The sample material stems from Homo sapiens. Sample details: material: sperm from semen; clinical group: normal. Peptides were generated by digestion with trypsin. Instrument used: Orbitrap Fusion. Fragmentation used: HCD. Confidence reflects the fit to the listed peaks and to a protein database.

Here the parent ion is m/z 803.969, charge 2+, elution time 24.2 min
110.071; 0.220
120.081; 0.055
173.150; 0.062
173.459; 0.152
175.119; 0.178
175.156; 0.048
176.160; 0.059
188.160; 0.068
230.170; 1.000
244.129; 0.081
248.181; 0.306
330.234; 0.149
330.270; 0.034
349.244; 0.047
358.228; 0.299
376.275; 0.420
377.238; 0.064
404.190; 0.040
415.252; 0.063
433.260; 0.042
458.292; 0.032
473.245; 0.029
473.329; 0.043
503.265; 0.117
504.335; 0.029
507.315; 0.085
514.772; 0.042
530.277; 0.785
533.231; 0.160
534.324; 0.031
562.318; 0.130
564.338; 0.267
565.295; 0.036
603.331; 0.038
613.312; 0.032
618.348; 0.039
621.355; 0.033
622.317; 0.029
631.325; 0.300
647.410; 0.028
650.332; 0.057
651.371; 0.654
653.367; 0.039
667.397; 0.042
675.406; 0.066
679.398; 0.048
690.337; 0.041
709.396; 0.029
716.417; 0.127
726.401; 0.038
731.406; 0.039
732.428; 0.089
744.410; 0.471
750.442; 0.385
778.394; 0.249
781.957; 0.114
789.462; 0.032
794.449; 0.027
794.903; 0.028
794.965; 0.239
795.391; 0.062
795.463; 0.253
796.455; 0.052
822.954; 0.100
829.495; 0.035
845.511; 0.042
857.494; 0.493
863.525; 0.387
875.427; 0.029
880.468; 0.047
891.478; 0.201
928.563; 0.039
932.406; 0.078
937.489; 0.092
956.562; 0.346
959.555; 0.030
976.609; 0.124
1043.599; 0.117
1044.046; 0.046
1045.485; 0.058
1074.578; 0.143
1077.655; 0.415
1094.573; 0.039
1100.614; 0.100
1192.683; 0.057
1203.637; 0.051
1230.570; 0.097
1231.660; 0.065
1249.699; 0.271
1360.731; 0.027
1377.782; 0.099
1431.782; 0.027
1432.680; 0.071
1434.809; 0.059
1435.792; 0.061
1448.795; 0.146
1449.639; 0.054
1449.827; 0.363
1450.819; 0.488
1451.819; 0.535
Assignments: {"376.275": "y1", "507.315": "y2", "564.338": "y3", "651.371": "y4", "750.442": "y5", "863.525": "y6", "976.609": "y7", "1077.655": "y8", "1192.683": "y9", "1249.699": "y10", "358.228": "b1", "415.252": "b2", "530.277": "b3", "631.325": "b4", "744.410": "b5", "857.494": "b6", "956.562": "b7", "1043.599": "b8", "1100.614": "b9", "1231.660": "b10", "732.428": "y5-H2O", "845.511": "y6-H2O", "613.312": "b4-H2O", "726.401": "b5-H2O", "330.234": "a1", "603.331": "a4", "716.417": "a5", "829.495": "a6", "928.563": "a7", "794.965": "p-H2O 2+", "244.129": "VSG internal", "230.170": "cleaved tag", "795.463": "p-H2O 2+ M+1"}
Interpretation: (tmt)-QGDTILVSGMK(tmt) (confidence 0.99)
Chemical formula: C64[13C]8H125N15[15N]2O21S; Calculated mass: 1605.9166 Da; Intensity explained: 58%; Bonds covered: 10 of 10; Protein: Nuclear pore membrane glycoprotein 210 (NUP210, Q8TEM1); Protein positions: 202-212